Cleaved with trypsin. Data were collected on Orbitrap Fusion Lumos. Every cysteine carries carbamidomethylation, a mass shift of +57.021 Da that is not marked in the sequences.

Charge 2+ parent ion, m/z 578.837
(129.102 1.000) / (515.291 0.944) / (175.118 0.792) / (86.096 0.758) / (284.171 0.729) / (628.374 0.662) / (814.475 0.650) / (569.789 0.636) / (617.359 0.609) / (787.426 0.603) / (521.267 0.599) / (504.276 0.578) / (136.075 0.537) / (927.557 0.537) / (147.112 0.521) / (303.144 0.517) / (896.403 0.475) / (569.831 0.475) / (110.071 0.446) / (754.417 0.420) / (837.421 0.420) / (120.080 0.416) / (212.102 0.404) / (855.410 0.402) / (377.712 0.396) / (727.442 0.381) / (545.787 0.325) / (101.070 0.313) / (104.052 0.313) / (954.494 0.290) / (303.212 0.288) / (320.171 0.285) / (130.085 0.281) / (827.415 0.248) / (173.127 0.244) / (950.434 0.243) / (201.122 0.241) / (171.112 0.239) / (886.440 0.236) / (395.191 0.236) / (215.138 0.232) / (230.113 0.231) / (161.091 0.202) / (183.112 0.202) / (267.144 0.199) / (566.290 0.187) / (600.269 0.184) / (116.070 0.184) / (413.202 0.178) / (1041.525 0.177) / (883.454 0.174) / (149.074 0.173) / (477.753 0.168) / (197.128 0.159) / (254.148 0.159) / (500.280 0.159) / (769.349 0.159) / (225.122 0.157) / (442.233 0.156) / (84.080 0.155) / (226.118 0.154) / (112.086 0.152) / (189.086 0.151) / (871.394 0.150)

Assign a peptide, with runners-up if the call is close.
{"QTLSVLPDRK": "99%"}

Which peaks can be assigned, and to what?
Imm-K-NH3 = 84.080, Imm-L/I = 86.096, a1 = 101.070, Imm-R-NH3 = 112.086, y1-H2O = 129.102, y1-NH3 = 130.085, y1 = 147.112, b2-H2O = 212.102, b2 = 230.113, y2 = 303.212, b4-NH3 = 413.202, y4 = 515.291, parent-H2O++ = 569.831, y5 = 628.374, y6 = 727.442, y7 = 814.475, y8 = 927.557
Apparently also in the isolation window: ISAEHLSIER (2+, m/z 577.81): y1 = 175.118, b2 = 201.122, y4 = 504.276, y5 = 617.359, y6 = 754.417, y7 = 883.454, y8 = 954.494, y9 = 1041.525